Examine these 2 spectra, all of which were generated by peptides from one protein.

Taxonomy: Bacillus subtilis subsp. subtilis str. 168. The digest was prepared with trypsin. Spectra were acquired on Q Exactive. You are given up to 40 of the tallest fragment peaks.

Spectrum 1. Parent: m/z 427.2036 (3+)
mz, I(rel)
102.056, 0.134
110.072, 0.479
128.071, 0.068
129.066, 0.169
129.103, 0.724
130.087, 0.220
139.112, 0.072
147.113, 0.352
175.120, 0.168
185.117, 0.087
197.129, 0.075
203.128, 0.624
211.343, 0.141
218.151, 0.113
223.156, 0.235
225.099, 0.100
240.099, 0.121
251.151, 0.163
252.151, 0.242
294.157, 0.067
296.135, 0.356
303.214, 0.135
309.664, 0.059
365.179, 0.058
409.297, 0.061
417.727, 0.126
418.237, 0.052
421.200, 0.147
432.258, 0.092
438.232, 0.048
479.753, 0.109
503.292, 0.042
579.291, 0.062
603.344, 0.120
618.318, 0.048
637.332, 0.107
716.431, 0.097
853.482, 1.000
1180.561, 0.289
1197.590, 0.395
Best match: EQM(ox)KEDAEKR (confidence 0.99)
Fragment matches: a1 (102.056), y1 (175.120), b2-H2O (240.099), y4++ (252.151), y2 (303.214), y5++ (309.664), y6-H2O++ (365.179), parent-H2O+++ (421.200), y3 (432.258), y7++ (438.232), y4 (503.292), y5 (618.318)

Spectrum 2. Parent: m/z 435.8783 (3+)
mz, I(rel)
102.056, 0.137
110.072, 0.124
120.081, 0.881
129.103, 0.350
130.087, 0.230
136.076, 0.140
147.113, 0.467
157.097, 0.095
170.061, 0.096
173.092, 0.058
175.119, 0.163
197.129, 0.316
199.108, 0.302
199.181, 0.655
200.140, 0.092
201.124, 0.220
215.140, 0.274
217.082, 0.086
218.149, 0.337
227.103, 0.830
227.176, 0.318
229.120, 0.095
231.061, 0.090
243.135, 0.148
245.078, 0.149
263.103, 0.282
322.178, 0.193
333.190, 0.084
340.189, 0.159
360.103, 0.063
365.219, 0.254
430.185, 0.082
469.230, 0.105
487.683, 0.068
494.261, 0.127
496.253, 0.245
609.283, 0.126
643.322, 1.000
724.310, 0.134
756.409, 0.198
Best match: ELPELDDEFAK (confidence 0.99)
Fragment matches: a1 (102.056), immonium F (120.081), y1-H2O (129.103), y1-NH3 (130.087), y1 (147.113), y2-H2O (200.140), y2-NH3 (201.124), a2 (215.140), y2 (218.149), b2 (243.135), b3-H2O (322.178), b3 (340.189), int(DDE) (360.103), y3 (365.219), b4 (469.230), y4 (494.261), y5 (609.283), y6 (724.310)

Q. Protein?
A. Trigger factor (tig, P80698).

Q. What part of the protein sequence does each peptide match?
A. ELPELDDEFAK (246-256), EQMKEDAEKR (347-356).

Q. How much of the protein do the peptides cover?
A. Residue count: 21 covered of 424 total (5%).